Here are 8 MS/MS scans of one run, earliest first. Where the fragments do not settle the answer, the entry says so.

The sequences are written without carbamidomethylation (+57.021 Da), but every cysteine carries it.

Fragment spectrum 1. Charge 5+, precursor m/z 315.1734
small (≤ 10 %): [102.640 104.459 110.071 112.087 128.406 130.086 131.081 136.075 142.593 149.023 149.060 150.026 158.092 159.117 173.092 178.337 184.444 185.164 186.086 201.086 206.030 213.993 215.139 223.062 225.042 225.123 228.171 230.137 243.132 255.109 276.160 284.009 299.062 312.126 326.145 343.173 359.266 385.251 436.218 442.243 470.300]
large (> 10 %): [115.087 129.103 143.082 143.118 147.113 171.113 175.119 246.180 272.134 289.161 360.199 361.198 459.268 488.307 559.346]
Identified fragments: -
Proposed sequence: no confident match

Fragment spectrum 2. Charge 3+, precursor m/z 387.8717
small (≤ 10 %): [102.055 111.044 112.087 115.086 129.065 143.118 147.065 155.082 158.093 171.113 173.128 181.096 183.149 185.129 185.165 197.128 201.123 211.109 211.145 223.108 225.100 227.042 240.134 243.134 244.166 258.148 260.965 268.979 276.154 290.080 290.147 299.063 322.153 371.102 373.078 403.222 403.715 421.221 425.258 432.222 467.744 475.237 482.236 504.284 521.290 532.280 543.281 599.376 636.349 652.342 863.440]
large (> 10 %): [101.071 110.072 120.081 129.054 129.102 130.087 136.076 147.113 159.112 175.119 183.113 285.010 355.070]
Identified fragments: -
Proposed sequence: no confident match

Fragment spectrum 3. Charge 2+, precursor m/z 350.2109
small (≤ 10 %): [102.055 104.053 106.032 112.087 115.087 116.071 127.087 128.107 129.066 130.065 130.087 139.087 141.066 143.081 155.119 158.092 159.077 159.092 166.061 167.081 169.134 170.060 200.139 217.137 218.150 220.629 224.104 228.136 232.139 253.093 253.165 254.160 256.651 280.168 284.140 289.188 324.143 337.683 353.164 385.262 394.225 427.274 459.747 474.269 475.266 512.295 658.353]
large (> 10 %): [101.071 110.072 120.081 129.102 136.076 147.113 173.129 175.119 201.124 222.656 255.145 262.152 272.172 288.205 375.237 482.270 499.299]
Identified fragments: -
Proposed sequence: not identified

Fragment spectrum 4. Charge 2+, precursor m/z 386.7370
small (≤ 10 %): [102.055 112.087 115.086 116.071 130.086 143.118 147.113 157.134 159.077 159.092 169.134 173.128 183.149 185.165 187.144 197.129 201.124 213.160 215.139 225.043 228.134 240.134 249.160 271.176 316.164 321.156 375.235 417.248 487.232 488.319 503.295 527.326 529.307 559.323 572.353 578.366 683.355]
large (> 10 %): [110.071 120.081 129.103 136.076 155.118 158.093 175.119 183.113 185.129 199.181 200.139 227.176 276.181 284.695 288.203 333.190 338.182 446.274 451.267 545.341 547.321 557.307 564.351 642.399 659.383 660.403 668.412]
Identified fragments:
175.119,y1 +R
333.190,y3 +AS
446.274,y4 +L
659.383,y6 +VN
213.160,b2 +IV
158.093,y1-NH3
316.164,y3-NH3
185.165,a2
112.087,immonium R-NH3
Proposed sequence: IVNLASR - moderate, 75%; or NLGTVLR - very low, 5%
Different peptides fit this precursor.

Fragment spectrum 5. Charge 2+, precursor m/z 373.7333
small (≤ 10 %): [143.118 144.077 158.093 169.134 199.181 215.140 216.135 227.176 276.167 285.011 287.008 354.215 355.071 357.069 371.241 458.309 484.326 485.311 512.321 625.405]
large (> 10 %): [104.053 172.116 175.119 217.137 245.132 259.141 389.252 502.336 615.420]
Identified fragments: -
Proposed sequence: no peptide assigned

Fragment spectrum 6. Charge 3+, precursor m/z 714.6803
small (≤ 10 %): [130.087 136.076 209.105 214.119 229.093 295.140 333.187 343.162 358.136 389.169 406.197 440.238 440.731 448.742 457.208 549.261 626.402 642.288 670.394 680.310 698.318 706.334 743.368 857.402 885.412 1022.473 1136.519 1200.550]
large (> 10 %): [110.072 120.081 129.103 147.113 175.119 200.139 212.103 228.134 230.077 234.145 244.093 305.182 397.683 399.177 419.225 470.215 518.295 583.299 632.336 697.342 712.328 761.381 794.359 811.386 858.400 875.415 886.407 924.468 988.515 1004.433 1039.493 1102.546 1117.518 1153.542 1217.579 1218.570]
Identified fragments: -
Proposed sequence: not identified
Part of the spectrum fits: FNHAINNLDNINENVNASK [z=3] - y1 147.113, y2 234.145, y3 305.182, b3 399.177, y4 419.225, b4 470.215, y5 518.295, b5 583.299, y6 632.336, b6 697.342, y7 761.381, b7 811.386, b8 924.468, b9 1039.493, y10 1102.546, b10 1153.542, y11 1217.579

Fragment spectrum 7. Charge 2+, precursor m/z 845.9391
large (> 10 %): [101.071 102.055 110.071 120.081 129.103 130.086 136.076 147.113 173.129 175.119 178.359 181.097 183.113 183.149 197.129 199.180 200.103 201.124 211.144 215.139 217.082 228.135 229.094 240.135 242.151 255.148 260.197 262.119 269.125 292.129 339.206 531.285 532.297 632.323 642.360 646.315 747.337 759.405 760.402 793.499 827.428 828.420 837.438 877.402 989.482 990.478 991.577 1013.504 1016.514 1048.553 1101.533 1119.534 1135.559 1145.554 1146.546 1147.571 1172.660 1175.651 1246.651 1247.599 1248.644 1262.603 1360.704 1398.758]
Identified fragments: -
Proposed sequence: unknown

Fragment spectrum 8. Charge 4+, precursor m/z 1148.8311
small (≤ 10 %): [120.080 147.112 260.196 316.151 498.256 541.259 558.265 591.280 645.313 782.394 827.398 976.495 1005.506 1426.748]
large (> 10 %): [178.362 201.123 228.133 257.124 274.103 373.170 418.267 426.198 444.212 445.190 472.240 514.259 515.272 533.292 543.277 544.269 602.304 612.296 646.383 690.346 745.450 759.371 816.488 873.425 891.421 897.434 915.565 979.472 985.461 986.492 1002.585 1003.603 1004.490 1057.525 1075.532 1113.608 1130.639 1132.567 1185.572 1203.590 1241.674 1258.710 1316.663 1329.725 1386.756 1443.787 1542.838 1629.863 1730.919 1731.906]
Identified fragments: -
Proposed sequence: no reliable match

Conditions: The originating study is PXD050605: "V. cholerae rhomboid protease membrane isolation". Organism: Vibrio cholerae O1 biovar El Tor str. N16961. The sample: strain: N16961; material: membrane fraction; fraction: gel band 10. Protein digestion was performed with trypsin. The experiment used Orbitrap Fusion Lumos as its mass spectrometer.